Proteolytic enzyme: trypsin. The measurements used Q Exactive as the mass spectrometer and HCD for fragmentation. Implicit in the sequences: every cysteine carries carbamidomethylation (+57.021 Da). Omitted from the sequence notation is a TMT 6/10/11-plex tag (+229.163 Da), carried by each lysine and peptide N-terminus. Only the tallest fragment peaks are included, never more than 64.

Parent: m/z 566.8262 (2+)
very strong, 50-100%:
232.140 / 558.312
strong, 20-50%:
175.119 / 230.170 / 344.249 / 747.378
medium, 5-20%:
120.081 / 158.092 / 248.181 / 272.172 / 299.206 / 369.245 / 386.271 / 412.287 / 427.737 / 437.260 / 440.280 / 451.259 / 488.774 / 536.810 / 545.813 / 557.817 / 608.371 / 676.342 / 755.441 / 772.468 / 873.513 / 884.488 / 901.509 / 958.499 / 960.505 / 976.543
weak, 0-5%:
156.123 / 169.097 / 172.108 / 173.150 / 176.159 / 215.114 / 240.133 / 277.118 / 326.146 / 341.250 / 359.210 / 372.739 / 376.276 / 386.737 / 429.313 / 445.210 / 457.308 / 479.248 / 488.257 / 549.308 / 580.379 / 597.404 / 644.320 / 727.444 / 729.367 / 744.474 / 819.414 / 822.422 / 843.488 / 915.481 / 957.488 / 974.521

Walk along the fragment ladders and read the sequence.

For the precursor at m/z 566.8262 in charge state 2+, the neutral mass is 1131.638 Da.

The y ladder begins at 19.018 (water plus a proton) and is read from the C-terminus:
y1 175.119: +156.101 = R
y2 232.140: +57.021 = G
y 676.342: +444.202 = a gap that this step does not resolve
y 747.378: +71.036 = A
Whole peptide (MH+) minus the last y ion: 385.27 = R with the terminal +229.16

The b series is read from the N-terminus and starts from a proton (1.007):
b1 386.271: +385.264 = R with the terminal +229.16
b2 457.308: +71.037 = A
b 772.468: +315.160 = a gap that this step does not resolve
b 901.509: +129.041 = E
From: last b ion; to: whole peptide (MH+ - H2O); difference: 213.13 = possibly G + R, or N + V (order not shown)

The steps fix RA<gap 315.160>EGR, where a mass stands for residues that they leave open.

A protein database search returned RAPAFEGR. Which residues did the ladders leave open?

PAF accounts for the 315.160 gap (calc. 315.158).
Its calculated mass is 1131.635 Da, and the precursor gives 1131.638.

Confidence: 0.95
Peak labels:
mz,ion
175.119,y1
232.140,y2
676.342,y6
747.378,y7
386.271,b1
457.308,b2
772.468,b5
386.737,b5++
901.509,b6
451.259,b6++
158.092,y1-NH3
215.114,y2-NH3
729.367,y7-H2O
440.280,b2-NH3
608.371,b4-NH3
755.441,b5-NH3
884.488,b6-NH3
429.313,a2
744.474,a5
873.513,a6
557.817,prec-H2O++
558.312,prec-NH3++
169.097,AP internal
240.133,APA internal
277.118,FE internal
445.210,PAFE internal
120.081,immonium F
230.170,tag ion